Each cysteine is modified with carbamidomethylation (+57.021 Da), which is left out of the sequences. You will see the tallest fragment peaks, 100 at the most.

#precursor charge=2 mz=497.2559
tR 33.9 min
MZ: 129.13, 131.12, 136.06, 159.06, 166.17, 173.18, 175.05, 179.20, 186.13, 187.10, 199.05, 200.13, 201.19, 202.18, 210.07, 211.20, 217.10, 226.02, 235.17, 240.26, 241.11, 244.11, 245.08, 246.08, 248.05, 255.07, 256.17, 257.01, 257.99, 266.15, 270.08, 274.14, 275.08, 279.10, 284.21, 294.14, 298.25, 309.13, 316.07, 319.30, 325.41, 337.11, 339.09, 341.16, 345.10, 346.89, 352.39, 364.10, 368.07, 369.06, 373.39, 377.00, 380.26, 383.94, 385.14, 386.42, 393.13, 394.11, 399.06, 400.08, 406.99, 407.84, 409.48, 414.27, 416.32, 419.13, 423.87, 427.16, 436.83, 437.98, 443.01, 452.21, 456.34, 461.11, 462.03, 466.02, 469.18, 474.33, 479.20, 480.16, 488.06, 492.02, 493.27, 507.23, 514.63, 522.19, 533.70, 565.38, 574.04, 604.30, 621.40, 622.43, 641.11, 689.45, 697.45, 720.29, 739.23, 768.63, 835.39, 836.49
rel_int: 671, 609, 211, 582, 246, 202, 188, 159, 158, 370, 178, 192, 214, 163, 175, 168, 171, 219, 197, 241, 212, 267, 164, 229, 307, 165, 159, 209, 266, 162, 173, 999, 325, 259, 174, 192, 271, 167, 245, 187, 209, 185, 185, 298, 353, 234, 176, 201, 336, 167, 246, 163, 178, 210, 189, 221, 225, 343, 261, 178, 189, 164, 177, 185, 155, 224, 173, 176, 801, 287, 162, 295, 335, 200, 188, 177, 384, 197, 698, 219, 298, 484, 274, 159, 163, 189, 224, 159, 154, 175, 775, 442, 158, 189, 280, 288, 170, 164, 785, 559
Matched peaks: 166.17 -> y1 +F, 393.13 -> y3 +AR, 492.02 -> y4 +V, 621.40 -> y5 +E, 720.29 -> y6 +V, 835.39 -> y7 +D, 159.06 -> b2 +SA, 274.14 -> b3 +D, 131.12 -> a2, 246.08 -> a3
Top candidate: SADVEVARF - confident
Modified residues: none
Elemental formula: C43H68N12O15
Error: +4.6 ppm
Share of listed intensity explained: 20%
Bond coverage: 6 of 8
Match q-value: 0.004
Neutral mass: 992.497 Da
Order taken from the database: S1-A2, A7-R8

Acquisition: The sample was prepared from Sus scrofa domesticus. The sample: strain: Duroc; material: seminal plasma extracellular vesicles; method: nano-LC C18, Orbitrap Fusion Lumos, positive mode, data-dependent acquisition. Proteins were subjected to digestion with trypsin. Ions fragmented via HCD. Low-resolution MS/MS; allow 0.5 m/z on fragment masses.